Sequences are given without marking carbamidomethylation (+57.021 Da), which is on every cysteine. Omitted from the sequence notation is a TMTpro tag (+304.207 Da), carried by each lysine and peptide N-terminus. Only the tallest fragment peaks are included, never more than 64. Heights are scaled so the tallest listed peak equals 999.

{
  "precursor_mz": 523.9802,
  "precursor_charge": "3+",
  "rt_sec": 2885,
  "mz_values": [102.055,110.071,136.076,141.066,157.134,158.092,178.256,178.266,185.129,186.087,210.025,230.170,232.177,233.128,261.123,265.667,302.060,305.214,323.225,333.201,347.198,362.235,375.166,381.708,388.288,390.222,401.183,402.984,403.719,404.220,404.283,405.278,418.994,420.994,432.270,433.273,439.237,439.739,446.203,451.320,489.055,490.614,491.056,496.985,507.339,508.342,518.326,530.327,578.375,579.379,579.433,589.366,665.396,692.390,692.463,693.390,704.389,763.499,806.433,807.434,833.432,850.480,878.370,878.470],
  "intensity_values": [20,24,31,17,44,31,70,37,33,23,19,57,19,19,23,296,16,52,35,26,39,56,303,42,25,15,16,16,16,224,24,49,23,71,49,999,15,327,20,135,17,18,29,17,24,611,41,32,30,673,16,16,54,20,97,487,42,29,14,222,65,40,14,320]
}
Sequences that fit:
#1 GAPYNALAGK - 99%
PTMs: only the fixed ones
Molecular formula: C59[13C]14H118N14[15N]4O19
Theoretical neutral mass: 1568.9172 Da
Precursor mass error: +1.0 ppm
Cleavages seen: 9 of 9
Protein match: Neudesin (Nenf, Q9CQ45)
Location: 84-93
Protein's organism: Mus musculus
Measured neutral mass: 1568.919 Da
Fragment ions:
ion	m/z
y1	451.320
y2	508.342
y3	579.379
y4	692.463
y5	763.499
b1	362.235
b2	433.273
b3	530.327
b4	693.390
b5	807.434
b6	878.470
a2	405.278
a4	665.396
a6	850.480
internal AL-28	157.134
internal NA-28	158.092
internal AL	185.129
internal NA	186.087
internal PY-28	233.128
internal PY	261.123
internal PYN	375.166
internal APYN	446.203
Imm-Y	136.076
whole tag	305.214

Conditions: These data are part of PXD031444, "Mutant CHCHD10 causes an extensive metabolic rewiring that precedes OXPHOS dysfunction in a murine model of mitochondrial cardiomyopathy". Source organism: Mus musculus. Experimental condition: material: heart. Peptides were produced with trypsin as the protease. Spectra were acquired by HCD fragmentation; the instrument was Orbitrap Fusion Lumos.